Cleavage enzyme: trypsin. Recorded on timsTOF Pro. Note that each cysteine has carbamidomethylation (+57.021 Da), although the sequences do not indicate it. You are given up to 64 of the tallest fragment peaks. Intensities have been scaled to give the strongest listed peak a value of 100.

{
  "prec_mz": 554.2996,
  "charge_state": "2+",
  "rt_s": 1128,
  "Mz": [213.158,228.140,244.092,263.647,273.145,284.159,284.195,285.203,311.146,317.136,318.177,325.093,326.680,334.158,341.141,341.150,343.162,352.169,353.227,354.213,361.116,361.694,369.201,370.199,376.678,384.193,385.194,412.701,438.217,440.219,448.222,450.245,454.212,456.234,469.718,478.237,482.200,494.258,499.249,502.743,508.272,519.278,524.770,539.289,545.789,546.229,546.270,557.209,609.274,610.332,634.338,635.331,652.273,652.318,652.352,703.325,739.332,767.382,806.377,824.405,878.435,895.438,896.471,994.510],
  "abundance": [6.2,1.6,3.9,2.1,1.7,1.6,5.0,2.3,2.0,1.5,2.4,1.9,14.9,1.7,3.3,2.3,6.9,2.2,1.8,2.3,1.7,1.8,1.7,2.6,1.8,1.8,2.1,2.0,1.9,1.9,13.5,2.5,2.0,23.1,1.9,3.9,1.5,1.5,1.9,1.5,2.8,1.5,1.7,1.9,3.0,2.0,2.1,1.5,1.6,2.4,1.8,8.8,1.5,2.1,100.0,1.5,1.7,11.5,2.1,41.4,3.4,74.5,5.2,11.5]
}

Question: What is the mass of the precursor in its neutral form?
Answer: That works out to 1106.585 Da: (m/z − 1.00728) × 2.

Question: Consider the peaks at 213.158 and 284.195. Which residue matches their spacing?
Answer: Measured gap 71.037 versus residue mass 71.037: a match to alanine (A).

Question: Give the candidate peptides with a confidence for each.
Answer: {"LVAGDPVSGHR": "confident"}

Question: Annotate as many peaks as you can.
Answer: b(2) (213.158), internal AGD (244.092), internal PVS (284.159), b(3) (284.195), y(6)^2 (326.680), internal VAGD (343.162), y(3)-17 (352.169), y(3) (369.201), y(7)^2 (384.193), y(8)^2 (412.701), y(4)-18 (438.217), y(9)^2 (448.222), y(4) (456.234), internal PVSGH (478.237), p-17^2 (545.789), y(6)-18 (634.338), y(6)-17 (635.331), y(6) (652.352), y(7) (767.382), y(8)-18 (806.377), y(8) (824.405), y(9) (895.438), y(10) (994.510)

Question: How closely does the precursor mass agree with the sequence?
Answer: With a calculated m/z of 554.2989, the error comes to +1.3 ppm.

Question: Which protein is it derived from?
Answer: Protein-glutamate methylesterase/protein-glutamine glutaminase 1 (cheB1, O87717), residues 246 to 256.

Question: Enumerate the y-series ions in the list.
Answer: y3, y4, y6, y7, y8, y9 and y10.

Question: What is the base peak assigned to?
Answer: At m/z 652.352: y(6), corresponding to the last 6 residues (PVSGHR), charge 1+.